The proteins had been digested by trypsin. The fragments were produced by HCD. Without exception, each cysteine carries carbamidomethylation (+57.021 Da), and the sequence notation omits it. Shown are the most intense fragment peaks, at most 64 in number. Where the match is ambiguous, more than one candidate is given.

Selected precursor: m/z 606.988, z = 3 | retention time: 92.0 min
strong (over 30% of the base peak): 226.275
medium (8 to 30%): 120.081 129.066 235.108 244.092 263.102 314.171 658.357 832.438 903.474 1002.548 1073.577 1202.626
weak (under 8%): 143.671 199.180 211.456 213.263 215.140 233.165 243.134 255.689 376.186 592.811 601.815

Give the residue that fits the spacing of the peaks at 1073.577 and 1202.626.
Observed 129.049, residue mass 129.043, matched to glutamate (E).

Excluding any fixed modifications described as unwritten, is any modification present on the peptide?
No modification to report.

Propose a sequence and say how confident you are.
1. GADFIIEAVAEDEALKK (confidence 0.99)

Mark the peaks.
120.081  imm(F)
129.066  b2
215.140  internal IE-CO
235.108  internal DF-CO
243.134  internal IE
244.092  b3
263.102  internal DF
314.171  internal IEA
376.186  internal DFI
592.811  y11-H2O++
601.815  y11++
658.357  y12++
832.438  y7
903.474  y8
1002.548  y9
1073.577  y10
1202.626  y11

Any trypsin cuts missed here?
1 (after K16).

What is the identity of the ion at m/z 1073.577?
m/z: 1073.577 | Ion: y10 | Description: the last 10 residues (AVAEDEALKK), charge 1+

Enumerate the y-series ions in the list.
y7, y8, y9, y10, y11 and y12.

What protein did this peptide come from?
3-hydroxybutyryl-CoA dehydrogenase (CHLRE_12g534350v5, A0A2K3D509, Chlamydomonas reinhardtii), residues 83 to 99.